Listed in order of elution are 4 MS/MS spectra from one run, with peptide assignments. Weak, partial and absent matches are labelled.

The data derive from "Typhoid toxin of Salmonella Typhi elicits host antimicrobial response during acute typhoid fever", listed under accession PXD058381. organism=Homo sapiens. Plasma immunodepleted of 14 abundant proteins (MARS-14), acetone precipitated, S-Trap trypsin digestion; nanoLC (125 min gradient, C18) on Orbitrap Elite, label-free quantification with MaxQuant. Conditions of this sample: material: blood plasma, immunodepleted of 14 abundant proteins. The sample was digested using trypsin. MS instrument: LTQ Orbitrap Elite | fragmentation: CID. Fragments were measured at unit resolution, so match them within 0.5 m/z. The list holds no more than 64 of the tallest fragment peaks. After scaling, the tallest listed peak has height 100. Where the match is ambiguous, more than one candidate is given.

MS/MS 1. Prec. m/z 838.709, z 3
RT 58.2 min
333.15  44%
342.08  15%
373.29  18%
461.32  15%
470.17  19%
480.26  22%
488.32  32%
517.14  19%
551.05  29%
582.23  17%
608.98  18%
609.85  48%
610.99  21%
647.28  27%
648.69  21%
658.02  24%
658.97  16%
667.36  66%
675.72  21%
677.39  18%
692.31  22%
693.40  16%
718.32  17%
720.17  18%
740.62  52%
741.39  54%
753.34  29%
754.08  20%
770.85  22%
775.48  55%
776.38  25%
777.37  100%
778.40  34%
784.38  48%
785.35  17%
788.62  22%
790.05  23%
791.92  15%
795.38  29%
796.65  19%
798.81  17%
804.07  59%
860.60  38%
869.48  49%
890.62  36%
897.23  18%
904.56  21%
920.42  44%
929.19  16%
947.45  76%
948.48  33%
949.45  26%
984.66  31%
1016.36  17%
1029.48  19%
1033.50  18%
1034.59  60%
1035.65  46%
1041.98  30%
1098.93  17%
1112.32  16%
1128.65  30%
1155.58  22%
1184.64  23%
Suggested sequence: M[+15.9949]GIQHAYSENADFSGLTEDN[+0.9840]GLK
Conf.: 0.95
Calculated monoisotopic mass: 2513.1016 Da
Cleavages seen: 13 of 22
Ions assigned: 777.37 -> y_7 | 947.45 -> y_9 | 667.36 -> b_12^2 | 1034.59 -> y_10 | 869.48 -> b_16^2 | 609.85 -> b_11^2 | 784.38 -> b_14^2 | 1035.65 -> y_10 M+1 | 860.60 -> b_16-H2O^2 | 890.62 -> y_8 | 778.40 -> y_7 M+1 | 948.48 -> y_9 M+1 | 984.66 -> b_18^2 | 1041.98 -> b_19^2 | 790.05 -> y_22^3 | 1155.58 -> y_21^2 | 770.85 -> y_21^3 | 904.56 -> b_8 | 648.69 -> y_12^2 | 1033.50 -> b_9 | 1098.93 -> y_20^2

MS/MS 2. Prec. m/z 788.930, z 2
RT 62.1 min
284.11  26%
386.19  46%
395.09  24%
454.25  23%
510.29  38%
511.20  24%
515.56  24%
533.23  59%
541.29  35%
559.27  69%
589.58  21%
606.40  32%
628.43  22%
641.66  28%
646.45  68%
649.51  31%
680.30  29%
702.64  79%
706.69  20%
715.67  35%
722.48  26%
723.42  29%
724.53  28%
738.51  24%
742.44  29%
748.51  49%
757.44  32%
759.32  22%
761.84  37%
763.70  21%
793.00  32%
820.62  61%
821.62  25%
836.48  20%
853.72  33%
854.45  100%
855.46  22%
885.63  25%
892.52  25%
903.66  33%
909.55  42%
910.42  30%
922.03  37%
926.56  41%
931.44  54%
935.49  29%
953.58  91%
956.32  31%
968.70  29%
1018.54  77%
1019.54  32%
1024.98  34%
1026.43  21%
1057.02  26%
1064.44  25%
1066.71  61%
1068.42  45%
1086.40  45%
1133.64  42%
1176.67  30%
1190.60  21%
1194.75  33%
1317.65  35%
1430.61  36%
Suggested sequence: GPEVQLVAHSPW[+15.9949]LK
Conf.: 0.60
Not ruled out: GPEVQLVAHSP[+15.9949]WLK (0.15); another sequence or form (0.25)
Ions assigned, taking the likeliest candidate: 854.45 -> y_7 | 953.58 -> y_8 | 1018.54 -> b_10 | 559.27 -> y_4 | 646.45 -> y_5 | 1066.71 -> y_9 | 931.44 -> b_9 | 1430.61 -> b_13 | 541.29 -> y_4-H2O | 1317.65 -> b_12 | 1194.75 -> y_10 | 606.40 -> b_6-H2O | 1019.54 -> b_10 M+1 | 1176.67 -> y_10-H2O | 935.49 -> y_8-H2O | 723.42 -> b_7 | 284.11 -> b_3 | 855.46 -> y_7 M+1 | 628.43 -> y_5-H2O | 836.48 -> y_7-H2O

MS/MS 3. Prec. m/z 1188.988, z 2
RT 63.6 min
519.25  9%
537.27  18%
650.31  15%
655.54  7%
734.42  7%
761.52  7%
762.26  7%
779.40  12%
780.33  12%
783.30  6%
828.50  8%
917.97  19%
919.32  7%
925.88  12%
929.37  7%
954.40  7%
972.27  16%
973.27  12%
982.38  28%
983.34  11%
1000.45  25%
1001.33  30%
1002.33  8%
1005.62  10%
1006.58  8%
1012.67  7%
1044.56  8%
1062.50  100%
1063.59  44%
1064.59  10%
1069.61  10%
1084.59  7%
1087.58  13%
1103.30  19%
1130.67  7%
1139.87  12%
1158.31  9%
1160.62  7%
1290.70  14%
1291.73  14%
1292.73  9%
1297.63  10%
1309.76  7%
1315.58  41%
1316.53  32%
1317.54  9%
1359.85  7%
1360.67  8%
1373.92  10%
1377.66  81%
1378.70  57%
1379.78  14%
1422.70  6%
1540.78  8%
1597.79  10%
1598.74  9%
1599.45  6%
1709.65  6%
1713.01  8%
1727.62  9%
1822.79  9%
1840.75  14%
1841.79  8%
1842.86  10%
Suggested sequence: ATFGC[+47.9847]HDGYSLDGPEEIEC[+57.0215]TK
Conf.: 0.85
Not ruled out: another sequence or form (0.15)
Calculated monoisotopic mass: 2375.9522 Da
Cleavages seen: 11 of 20
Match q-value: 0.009
Ions assigned: 1062.50 -> y_9 | 1377.66 -> y_12 | 1378.70 -> y_12 M+1 | 1063.59 -> y_9 M+1 | 1315.58 -> b_12 | 1316.53 -> b_12 M+1 | 1001.33 -> y_17^2 | 982.38 -> b_9-H2O | 1000.45 -> b_9 | 1103.30 -> y_19^2 | 537.27 -> y_4 | 650.31 -> y_5 | 1291.73 -> y_11 M+1 | 1290.70 -> y_11 | 1840.75 -> b_17 | 779.40 -> y_6 | 780.33 -> b_7 | 983.34 -> b_9-H2O M+1 | 1005.62 -> y_8 | 1597.79 -> y_14 | 519.25 -> y_4-H2O | 1727.62 -> b_16 | 1822.79 -> b_17-H2O | 1044.56 -> y_9-H2O | 1841.79 -> b_17 M+1 | 1360.67 -> y_12-NH3 | 1006.58 -> y_8 M+1 | 1540.78 -> y_13 | 761.52 -> y_6-H2O | 1160.62 -> y_10-NH3 | 762.26 -> b_7-H2O | 1709.65 -> b_16-H2O

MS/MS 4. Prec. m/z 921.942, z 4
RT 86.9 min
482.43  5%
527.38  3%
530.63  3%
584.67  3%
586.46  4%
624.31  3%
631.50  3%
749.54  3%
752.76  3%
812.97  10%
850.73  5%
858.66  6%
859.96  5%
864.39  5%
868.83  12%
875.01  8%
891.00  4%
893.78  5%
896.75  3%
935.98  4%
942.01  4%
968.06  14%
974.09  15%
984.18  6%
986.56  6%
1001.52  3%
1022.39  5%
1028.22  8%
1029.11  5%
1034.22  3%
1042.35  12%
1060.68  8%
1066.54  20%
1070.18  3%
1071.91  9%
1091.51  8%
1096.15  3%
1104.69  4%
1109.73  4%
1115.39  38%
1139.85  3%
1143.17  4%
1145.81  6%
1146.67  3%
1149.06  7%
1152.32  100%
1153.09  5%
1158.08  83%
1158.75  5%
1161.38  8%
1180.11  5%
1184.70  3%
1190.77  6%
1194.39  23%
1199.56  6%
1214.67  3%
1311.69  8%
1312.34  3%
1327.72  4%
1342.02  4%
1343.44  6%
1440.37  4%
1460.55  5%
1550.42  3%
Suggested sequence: NVQFNYPHTSVTDVTQN[+0.9840]NFHNYFGGSEIVVAGK
Conf.: 0.55
Not ruled out: NVQFNYPHTSVTDVTQNN[+0.9840]FHNYFGGSEIVVAGK (0.15); NVQFNYPHTSVTDVTQ[+0.9840]NNFHNYFGGSEIVVAGK (0.15); NVQFNYPHTSVTDVTQNNFHN[+0.9840]YFGGSEIVVAGK (0.05)
Ions assigned, taking the likeliest candidate: 1152.32 -> y_31-H2O^3 or y_31-NH3^3 | 1158.08 -> y_31^3 | 1115.39 -> y_30^3 | 1066.54 -> y_29^3 | 974.09 -> b_17^2 or y_27^3 | 968.06 -> y_27-H2O^3 | 868.83 -> b_22-H2O^3 | 1042.35 -> y_19^2 | 812.97 -> y_15^2 | 1071.91 -> b_28^3 | 1091.51 -> y_20^2 | 875.01 -> b_22^3 | 1311.69 -> b_22^2 | 1149.06 -> y_21^2 | 1199.56 -> y_22^2 | 1343.44 -> y_25^2 | 586.46 -> y_6 | 1550.42 -> b_27^2